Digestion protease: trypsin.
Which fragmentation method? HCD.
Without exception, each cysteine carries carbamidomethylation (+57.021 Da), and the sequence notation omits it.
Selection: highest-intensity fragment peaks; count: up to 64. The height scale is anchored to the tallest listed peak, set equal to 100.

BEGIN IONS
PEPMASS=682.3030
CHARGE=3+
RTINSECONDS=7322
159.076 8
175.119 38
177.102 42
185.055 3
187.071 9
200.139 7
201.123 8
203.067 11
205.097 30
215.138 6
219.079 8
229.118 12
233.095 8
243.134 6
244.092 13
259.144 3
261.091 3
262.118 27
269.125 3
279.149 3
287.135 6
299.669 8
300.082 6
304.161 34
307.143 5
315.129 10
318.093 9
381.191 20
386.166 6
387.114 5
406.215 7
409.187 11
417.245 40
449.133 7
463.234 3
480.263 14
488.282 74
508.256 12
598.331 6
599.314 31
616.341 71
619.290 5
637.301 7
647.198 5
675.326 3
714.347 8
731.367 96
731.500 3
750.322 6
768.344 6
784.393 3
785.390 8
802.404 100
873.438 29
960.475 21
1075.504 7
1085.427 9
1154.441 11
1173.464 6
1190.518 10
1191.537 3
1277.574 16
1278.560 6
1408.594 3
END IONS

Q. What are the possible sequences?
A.
- GFGFVEMSDDSAADQAIER [99%]

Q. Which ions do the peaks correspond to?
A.
y_7: 802.404
y_6: 731.367
y_4: 488.282
y_5: 616.341
a_2: 177.102
y_3: 417.245
y_1: 175.119
y_2: 304.161
y_5-NH3: 599.314
b_2: 205.097
y_8: 873.438
b_3: 262.118
y_9: 960.475
a_4: 381.191
a_5: 480.263
int. DQ: 244.092
int. VE: 229.118
b_5: 508.256
b_4: 409.187
int. SD: 203.067
b_11-H2O: 1154.441
int. ADQ: 315.129
y_11: 1190.518
int. SDD: 318.093
int. AD: 187.071
b_10: 1085.427
int. MS: 219.079
int. VE-CO: 201.123
y_6-NH3: 714.347
y_5-H2O++: 299.669
int. EM-CO: 233.095
int. SA: 159.076
b_6: 637.301
y_10: 1075.504
int. MSDD: 449.133
b_7-H2O: 750.322
int. IE-CO: 215.138
int. IE: 243.134
int. SDD-H2O: 300.082
y_5-H2O: 598.331
y_2-NH3: 287.135
b_7: 768.344
int. AADQ: 386.166
b_6-H2O: 619.290
int. SD-H2O: 185.055
int. EM: 261.091
y_7-H2O: 784.393
y_13: 1408.594

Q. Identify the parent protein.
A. RNA-binding protein (B9G79_16620, A0A1Z3NCC2, Bdellovibrio bacteriovorus), residues 45 to 63.

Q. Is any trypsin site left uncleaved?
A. Zero missed sites.

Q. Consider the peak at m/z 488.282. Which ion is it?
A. m/z 488.282 is y_4: the last 4 residues (AIER), charge 1+.

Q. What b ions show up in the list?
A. b2, b3, b4, b5, b6, b7 and b10.